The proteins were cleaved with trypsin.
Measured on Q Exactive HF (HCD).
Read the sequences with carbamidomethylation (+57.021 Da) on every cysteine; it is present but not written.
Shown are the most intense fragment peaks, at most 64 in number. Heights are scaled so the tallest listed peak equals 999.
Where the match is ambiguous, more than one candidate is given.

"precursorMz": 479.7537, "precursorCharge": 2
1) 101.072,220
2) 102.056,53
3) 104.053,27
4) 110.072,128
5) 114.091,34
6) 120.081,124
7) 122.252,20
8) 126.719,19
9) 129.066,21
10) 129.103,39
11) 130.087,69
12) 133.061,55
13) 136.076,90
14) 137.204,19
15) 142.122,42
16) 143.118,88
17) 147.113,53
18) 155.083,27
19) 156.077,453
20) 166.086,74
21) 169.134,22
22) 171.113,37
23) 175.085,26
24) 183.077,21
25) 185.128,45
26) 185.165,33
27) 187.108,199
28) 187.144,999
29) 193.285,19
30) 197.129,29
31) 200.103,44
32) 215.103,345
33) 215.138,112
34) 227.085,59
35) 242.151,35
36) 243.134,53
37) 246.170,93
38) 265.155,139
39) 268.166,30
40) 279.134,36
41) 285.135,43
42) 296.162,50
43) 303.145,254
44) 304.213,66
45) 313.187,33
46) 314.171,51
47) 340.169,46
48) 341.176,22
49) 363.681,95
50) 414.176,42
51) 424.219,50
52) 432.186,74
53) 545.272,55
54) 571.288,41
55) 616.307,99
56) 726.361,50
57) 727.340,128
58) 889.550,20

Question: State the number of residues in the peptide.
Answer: 8 residues.

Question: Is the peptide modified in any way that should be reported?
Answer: No, nothing to report.

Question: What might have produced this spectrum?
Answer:
1. TLQALEFH: high, 99%

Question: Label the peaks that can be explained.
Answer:
imm(Q) 101.072
imm(E) 102.056
imm(H) 110.072
imm(F) 120.081
y(1) 156.077
internal-AL 185.128
a(2) 187.144
b(2)-H2O 197.129
internal-QA 200.103
b(2) 215.138
internal-LQ 242.151
internal-LE 243.134
y(2)-H2O 285.135
internal-ALE-H2O 296.162
y(2) 303.145
internal-LQA 313.187
internal-ALE 314.171
y(6)-H2O++ 363.681
y(3)-H2O 414.176
y(3) 432.186
y(4) 545.272
y(5) 616.307
y(6)-H2O 726.361
y(6)-NH3 727.340

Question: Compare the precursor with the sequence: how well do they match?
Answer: Calculated m/z 479.7533 implies an error of +0.9 ppm.

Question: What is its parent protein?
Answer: Galectin-3-binding protein (LGALS3BP, Q08380), residues 377 to 384.

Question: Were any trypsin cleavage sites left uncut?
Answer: It has none.

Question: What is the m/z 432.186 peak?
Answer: m/z 432.186 corresponds to y(3), i.e. the last 3 residues (EFH), charge 1+.